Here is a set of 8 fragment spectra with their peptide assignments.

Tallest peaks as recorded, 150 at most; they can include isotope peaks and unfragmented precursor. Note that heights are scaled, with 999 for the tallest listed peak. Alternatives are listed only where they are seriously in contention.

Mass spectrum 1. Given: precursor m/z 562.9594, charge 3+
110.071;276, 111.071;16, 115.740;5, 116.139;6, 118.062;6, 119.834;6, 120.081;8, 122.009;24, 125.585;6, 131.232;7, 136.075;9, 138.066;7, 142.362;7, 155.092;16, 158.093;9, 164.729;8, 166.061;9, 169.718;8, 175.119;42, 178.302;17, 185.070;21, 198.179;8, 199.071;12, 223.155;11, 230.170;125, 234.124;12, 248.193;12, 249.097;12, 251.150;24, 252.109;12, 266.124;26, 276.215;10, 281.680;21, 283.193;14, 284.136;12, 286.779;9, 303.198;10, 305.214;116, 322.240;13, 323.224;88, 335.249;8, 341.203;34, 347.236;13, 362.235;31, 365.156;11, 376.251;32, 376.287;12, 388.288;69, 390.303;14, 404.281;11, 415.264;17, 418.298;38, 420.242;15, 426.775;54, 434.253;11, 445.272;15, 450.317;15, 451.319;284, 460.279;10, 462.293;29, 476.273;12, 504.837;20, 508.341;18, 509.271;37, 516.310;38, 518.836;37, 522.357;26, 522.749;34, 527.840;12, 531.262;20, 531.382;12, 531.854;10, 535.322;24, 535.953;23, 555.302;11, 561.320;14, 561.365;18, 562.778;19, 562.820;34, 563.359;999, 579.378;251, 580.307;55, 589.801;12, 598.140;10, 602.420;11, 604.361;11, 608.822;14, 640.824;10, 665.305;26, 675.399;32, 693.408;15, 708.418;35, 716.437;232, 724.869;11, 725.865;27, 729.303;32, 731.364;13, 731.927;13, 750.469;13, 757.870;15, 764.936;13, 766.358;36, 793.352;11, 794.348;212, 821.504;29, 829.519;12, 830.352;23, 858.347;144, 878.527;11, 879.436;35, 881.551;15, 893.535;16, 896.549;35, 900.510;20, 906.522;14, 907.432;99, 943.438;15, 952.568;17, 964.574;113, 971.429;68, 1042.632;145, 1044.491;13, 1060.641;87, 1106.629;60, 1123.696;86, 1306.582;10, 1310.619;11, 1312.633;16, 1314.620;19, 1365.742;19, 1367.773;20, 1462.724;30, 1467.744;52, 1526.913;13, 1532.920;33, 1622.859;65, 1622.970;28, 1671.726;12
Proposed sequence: [+304.2071]-GM[+15.9949]AC[+45.9877]EIHQK[+304.2071] (good)
Neutral mass: 1685.856 Da
What each peak is: Imm-H (110.071), y2-NH3 2+ (281.680), cleaved tag (305.214), b1 (362.235), y4 2+ (415.264), b2-CH4SO (445.272), y1 (451.319), b2 (509.271), b3-CH4SO (516.310), y2-H2O (561.365), y2 (579.378), b3 (580.307), y7 2+ (589.801), b4-CH4SO (665.305), y3 (716.437), b4 (729.303), b5-CH4SO (794.348), y4 (829.519), a5 (830.352), b5 (858.347), b6-CH4SO (907.432), a6 (943.438), b6 (971.429), b7-CH4SO (1044.491)

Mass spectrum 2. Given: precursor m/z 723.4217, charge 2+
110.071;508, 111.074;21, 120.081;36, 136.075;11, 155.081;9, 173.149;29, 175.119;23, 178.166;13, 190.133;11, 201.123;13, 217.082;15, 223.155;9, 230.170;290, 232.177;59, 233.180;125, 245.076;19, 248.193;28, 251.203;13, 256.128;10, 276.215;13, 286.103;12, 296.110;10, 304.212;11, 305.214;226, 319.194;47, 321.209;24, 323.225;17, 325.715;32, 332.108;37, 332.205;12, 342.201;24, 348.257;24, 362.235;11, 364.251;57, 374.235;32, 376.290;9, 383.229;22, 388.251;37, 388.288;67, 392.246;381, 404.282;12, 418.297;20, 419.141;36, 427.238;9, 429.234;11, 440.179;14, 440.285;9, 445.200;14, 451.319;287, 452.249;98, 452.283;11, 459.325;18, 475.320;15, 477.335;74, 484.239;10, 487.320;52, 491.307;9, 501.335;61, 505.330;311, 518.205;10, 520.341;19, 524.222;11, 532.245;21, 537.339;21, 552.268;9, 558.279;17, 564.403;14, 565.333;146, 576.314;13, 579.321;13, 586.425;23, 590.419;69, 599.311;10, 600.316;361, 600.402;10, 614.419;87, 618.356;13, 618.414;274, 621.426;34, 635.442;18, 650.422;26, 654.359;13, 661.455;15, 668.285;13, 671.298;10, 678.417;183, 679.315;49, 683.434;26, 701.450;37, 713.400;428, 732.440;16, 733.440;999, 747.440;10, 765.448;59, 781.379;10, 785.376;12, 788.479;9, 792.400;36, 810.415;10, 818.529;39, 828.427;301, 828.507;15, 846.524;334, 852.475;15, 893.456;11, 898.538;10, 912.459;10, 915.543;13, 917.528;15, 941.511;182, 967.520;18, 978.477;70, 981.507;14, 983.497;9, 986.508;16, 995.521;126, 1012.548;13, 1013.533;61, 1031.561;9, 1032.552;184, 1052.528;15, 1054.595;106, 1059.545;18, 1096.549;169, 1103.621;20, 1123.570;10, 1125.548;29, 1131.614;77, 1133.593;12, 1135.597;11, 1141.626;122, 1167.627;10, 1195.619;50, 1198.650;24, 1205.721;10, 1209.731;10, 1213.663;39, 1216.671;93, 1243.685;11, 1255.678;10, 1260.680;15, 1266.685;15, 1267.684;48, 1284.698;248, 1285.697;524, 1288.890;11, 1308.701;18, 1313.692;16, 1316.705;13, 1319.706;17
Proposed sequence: [+304.2071]-SLLDIC[+45.9877]K[+304.2071] (good)
Neutral mass: 1444.829 Da
What each peak is: cleaved tag (305.214), int(LLD) (342.201), a1 (364.251), b1 (392.246), y1 (451.319), a2 (477.335), b2-H2O (487.320), b2 (505.330), a3 (590.419), y2 (600.316), b3-H2O (600.402), b3 (618.414), y3 (713.400), b4 (733.440), y4-H2O (810.415), a5 (818.529), y4 (828.427), b5-H2O (828.507), b5 (846.524), y5 (941.511), a6 (967.520), b6 (995.521), y6 (1054.595)

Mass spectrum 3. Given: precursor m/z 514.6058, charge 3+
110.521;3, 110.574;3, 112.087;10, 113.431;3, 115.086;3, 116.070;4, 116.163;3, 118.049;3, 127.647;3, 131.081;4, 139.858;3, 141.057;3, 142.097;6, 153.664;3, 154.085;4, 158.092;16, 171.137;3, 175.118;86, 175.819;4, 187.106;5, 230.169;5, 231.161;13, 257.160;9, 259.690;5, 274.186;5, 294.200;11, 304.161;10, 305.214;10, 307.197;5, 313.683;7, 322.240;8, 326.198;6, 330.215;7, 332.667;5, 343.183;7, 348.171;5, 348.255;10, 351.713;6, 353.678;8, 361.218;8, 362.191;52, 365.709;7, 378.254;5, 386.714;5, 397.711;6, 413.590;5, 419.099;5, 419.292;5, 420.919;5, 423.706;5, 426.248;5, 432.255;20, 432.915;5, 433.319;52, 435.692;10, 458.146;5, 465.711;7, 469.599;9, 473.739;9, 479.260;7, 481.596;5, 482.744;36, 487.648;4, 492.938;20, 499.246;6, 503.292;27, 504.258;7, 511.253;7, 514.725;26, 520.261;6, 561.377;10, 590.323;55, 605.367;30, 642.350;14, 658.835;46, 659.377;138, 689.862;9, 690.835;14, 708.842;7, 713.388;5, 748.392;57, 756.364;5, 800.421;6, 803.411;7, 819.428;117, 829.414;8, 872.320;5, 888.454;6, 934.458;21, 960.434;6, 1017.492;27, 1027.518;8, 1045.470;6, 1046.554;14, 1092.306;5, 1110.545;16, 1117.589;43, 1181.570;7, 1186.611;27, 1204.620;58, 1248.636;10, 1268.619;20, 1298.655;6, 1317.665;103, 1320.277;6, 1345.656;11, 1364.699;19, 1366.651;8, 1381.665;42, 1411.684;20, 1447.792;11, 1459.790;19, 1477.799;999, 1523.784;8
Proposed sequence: [+304.2071]-RM[+15.9949]DASASAASVR (firm)
Monoisotopic mass: 1540.7952 Da
Share of listed intensity explained: 33%
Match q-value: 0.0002
Neutral mass: 1540.796 Da
What each peak is: Imm-R-NH3 (112.087), y1-NH3 (158.092), y1 (175.118), b1 2+ (231.161), y2-NH3 (257.160), y2 (274.186), cleaved tag (305.214), b3-NH3 2+ (353.678), y3 (361.218), b3 2+ (362.191), b4 2+ (397.711), y4 (432.255), a1 (433.319), y5 (503.292), b7-H2O 2+ (511.253), b7 2+ (520.261), y6 (590.323), b3-CH4SO (659.377), y8 (748.392), y9 (819.428), y10 (934.458), y11-CH4SO (1017.492), b8-CH4SO (1046.554), b8 (1110.545), b9-CH4SO (1117.589), b10-CH4SO (1204.620), b10 (1268.619)

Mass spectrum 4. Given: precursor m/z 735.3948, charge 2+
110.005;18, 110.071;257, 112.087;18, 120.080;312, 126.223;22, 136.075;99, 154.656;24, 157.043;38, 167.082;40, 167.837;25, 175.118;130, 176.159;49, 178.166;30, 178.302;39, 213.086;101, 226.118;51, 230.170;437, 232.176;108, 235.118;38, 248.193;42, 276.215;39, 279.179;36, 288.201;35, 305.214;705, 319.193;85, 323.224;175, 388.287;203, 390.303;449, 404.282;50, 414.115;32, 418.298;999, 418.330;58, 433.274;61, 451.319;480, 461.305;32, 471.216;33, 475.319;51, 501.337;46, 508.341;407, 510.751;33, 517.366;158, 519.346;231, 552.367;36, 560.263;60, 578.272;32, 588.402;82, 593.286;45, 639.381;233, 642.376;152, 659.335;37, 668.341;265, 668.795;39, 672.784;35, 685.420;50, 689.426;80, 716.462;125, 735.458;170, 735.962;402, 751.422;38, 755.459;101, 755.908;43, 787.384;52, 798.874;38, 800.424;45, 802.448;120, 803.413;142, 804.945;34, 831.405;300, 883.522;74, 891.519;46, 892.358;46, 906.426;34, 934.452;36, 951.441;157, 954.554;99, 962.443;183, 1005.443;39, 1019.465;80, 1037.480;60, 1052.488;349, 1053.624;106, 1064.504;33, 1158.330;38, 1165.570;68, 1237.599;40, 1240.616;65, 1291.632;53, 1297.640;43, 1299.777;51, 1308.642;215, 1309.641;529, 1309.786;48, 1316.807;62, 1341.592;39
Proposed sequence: [+304.2071]-ITC[+45.9877]YMGK[+304.2071] (good)
Neutral mass: 1468.775 Da
What each peak is: Imm-Y (136.075), cleaved tag (305.214), a1 (390.303), int(TC[+45.9877]Y) (414.115), b1 (418.298), y1 (451.319), b2-H2O (501.337), y2 (508.341), b2 (519.346), y3 (639.381), b3 (668.341), y4 (802.448), a4 (803.413), b4 (831.405), a5 (934.452), y5 (951.441), b5 (962.443), b6 (1019.465), y6 (1052.488)

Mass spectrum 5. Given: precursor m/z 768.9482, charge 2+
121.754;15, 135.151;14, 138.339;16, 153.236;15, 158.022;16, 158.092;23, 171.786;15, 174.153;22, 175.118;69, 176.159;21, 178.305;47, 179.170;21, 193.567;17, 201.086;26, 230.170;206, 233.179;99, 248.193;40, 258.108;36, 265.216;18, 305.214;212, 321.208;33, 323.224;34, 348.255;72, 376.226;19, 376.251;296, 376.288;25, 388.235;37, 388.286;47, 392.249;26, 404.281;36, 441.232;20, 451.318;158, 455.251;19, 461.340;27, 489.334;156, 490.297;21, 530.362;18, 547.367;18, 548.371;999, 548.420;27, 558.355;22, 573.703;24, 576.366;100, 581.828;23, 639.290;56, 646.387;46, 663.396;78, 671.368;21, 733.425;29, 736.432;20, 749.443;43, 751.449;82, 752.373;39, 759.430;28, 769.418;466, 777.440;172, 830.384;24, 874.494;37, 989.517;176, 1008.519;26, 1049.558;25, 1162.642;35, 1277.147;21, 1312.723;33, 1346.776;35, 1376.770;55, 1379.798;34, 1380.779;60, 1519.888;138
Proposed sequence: [+304.2071]-ALSSNPDPK[+304.2071] (firm)
Monoisotopic mass: 1535.8805 Da
Share of listed intensity explained: 52%
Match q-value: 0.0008
Neutral mass: 1535.882 Da
What each peak is: reporter (135.151), cleaved tag (305.214), a1 (348.255), b1 (376.251), y1 (451.318), a2 (461.340), b2 (489.334), y2-H2O (530.362), y2 (548.371), b3-H2O (558.355), b3 (576.366), b4 (663.396), a5 (749.443), b5-H2O (759.430), b5 (777.440), b6 (874.494), b7 (989.517)

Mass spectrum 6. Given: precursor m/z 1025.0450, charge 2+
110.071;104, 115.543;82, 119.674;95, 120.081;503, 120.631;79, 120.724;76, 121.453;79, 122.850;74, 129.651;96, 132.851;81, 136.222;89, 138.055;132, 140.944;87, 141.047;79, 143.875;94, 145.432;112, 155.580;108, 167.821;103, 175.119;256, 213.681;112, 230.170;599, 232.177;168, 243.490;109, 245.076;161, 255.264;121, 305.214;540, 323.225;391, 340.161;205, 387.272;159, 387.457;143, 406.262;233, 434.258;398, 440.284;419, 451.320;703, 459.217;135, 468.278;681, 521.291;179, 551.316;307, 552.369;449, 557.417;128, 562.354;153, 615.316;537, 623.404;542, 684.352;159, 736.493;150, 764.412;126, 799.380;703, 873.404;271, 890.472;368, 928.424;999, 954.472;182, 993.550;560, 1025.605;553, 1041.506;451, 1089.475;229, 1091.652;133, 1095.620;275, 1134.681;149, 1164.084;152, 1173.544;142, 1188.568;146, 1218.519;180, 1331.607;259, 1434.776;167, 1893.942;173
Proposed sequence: [+304.2071]-YM[+15.9949]PQNPC[+45.9877]IIATK[+304.2071] (good)
Neutral mass: 2048.075 Da
What each peak is: cleaved tag (305.214), int(PQN) (340.161), a1 (440.284), y1 (451.320), b1 (468.278), b2-CH4SO (551.316), y2 (552.369), b2 (615.316), y3 (623.404), y4 (736.493), b5-CH4SO (890.472), b5 (954.472), y7 (1095.620), y10 (1434.776)

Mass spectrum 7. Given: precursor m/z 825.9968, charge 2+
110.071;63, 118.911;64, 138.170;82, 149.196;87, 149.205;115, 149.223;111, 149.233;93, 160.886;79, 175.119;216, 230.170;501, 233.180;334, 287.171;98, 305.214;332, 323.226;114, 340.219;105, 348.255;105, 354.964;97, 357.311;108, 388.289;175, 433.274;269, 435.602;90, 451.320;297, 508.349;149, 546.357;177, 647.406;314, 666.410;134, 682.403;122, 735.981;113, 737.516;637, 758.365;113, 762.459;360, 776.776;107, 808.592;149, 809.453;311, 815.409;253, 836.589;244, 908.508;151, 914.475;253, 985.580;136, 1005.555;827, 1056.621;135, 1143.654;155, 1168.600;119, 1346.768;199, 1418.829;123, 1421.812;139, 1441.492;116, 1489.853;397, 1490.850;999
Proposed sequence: [+304.2071]-K[+304.2071]VC[+45.9877]ASGK[+304.2071] (good)
Neutral mass: 1649.979 Da
What each peak is: cleaved tag (305.214), y1 (451.320), y4 (666.410), b1 (737.516), a2 (808.592), y5 (815.409), b2 (836.589), y6 (914.475), b3 (985.580), b4 (1056.621), b5 (1143.654)

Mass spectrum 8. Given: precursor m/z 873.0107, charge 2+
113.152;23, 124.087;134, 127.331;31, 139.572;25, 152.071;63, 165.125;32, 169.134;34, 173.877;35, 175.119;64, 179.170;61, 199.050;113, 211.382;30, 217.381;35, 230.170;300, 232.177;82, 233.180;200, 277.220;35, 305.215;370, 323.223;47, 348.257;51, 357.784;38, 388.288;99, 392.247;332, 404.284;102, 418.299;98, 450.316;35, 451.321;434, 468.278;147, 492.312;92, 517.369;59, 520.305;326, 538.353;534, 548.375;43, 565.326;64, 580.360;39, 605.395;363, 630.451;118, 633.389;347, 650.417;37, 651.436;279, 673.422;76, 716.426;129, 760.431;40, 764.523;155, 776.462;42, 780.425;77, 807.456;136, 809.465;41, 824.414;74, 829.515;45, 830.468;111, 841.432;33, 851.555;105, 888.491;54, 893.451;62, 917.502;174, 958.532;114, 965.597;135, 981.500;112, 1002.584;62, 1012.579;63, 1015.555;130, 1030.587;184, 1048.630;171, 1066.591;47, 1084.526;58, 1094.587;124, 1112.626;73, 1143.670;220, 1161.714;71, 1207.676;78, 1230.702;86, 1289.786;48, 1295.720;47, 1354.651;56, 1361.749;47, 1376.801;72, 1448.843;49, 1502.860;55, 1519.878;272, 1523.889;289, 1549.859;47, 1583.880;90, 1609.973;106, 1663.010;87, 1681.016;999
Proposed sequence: [+304.2071]-SQIM[+15.9949]NSLLSK[+304.2071] (firm)
Monoisotopic mass: 1744.0050 Da
Share of listed intensity explained: 48%
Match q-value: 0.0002
Neutral mass: 1744.007 Da
What each peak is: cleaved tag (305.215), b1 (392.247), y1 (451.321), a2 (492.312), b2 (520.305), y2 (538.353), a3 (605.395), b3 (633.389), y3 (651.436), b4-CH4SO (716.426), y4 (764.523), b4 (780.425), b5-CH4SO (830.468), y5 (851.555), b6-CH4SO (917.502), y6 (965.597), b6 (981.500), b7-CH4SO (1030.587), y7-CH4SO (1048.630), a7 (1066.591), b7 (1094.587), y7 (1112.626), b8-CH4SO (1143.670), y8-CH4SO (1161.714), b8 (1207.676), b9-CH4SO (1230.702)

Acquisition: This sample is of Mus musculus origin. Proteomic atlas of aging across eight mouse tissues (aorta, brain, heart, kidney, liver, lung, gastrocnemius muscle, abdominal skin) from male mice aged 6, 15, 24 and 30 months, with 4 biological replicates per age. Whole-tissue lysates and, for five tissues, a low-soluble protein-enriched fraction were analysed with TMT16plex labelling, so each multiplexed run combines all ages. Proteins were cut into peptides with trypsin. Acquisition was done on Orbitrap Fusion Lumos.